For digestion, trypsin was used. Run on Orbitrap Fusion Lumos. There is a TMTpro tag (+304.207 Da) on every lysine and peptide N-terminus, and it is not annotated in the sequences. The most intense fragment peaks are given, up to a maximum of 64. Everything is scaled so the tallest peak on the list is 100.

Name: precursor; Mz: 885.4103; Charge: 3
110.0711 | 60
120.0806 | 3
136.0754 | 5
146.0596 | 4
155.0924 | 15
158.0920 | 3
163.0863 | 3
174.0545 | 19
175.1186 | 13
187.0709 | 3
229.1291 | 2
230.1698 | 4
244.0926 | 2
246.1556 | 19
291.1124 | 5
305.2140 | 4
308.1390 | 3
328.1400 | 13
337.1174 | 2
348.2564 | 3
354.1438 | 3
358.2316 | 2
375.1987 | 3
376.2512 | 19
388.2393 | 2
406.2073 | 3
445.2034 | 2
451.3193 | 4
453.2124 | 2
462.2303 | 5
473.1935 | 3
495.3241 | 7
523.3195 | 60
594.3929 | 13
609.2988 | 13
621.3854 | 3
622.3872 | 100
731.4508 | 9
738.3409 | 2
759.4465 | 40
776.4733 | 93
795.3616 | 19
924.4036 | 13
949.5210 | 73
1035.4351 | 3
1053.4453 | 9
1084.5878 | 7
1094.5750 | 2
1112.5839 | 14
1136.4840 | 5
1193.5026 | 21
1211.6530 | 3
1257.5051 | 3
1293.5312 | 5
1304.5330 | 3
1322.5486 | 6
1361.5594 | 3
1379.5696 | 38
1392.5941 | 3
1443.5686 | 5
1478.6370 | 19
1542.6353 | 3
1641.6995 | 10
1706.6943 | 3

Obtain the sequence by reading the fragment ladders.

The precursor at m/z 885.4103 with charge 3+ has a neutral mass of 2653.209 Da.

The y-ion series, read from the C-terminus, with a start of 19.018 (water plus a proton):
y1 175.1186: +156.1008 = R
y2 246.1556: +71.0370 = A
y3 375.1987: +129.0431 = E
y4 462.2303: +87.0316 = S
y5 609.2988: +147.0685 = F
y6 738.3409: +129.0421 = E
y7 795.3616: +57.0207 = G
y8 924.4036: +129.0420 = E
y9 1053.4453: +129.0417 = E
y11 1257.5051: +204.0598 = possibly C + T, or G + M(+15.99) (order not shown)
y 1443.5686: +186.0635 = possibly W, or A + D, or E + G (order not shown)
y 1542.6353: +99.0667 = V
From the end of the y ladder to the whole peptide (MH+): 1111.58 = a gap of unknown composition

b series from the N-terminal end, starting value H+ (1.007):
b1 376.2512: +375.2439 = A with the terminal +304.21
b2 523.3195: +147.0683 = F
b3 622.3872: +99.0677 = V
b4 759.4465: +137.0593 = H
b5 949.5210: +190.0745 = W(+3.99)
b6 1112.5839: +163.0629 = Y
b7 1211.6530: +99.0691 = V

These singly charged ions give only part of the sequence: AFVHW(kyn)YV[gap 186.0635][gap 204.0598]EEGEFSEAR.

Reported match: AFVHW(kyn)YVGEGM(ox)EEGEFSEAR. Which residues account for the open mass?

186.0635 Da is GE, whose residues add up to 186.064.
204.0598 Da is GM(ox), whose residues add up to 204.057.
Peptide mass: 2653.208 Da (calculated).

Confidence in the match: 90%
Annotation: [(110.0711, "imm(H)"), (120.0806, "imm(F)"), (136.0754, "imm(Y)"), (158.0920, "y1-17"), (175.1186, "y1"), (187.0709, "internal GE"), (229.1291, "y2-17"), (244.0926, "internal GEG"), (246.1556, "y2"), (305.2140, "tag ion"), (328.1400, "internal HW(kyn)"), (348.2564, "a1"), (354.1438, "internal W(kyn)Y"), (375.1987, "y3"), (376.2512, "b1"), (445.2034, "y4-17"), (453.2124, "internal W(kyn)YV"), (462.2303, "y4"), (495.3241, "a2"), (523.3195, "b2"), (594.3929, "a3"), (609.2988, "y5"), (622.3872, "b3"), (731.4508, "a4"), (738.3409, "y6"), (759.4465, "b4"), (795.3616, "y7"), (924.4036, "y8"), (949.5210, "b5"), (1035.4351, "y9-18"), (1053.4453, "y9"), (1084.5878, "a6"), (1094.5750, "b6-18"), (1112.5839, "b6"), (1136.4840, "y10-64"), (1193.5026, "y11-64"), (1211.6530, "b7"), (1257.5051, "y11"), (1322.5486, "y12-64"), (1379.5696, "y13-64"), (1443.5686, "y13"), (1478.6370, "y14-64"), (1542.6353, "y14"), (1641.6995, "y15-64")]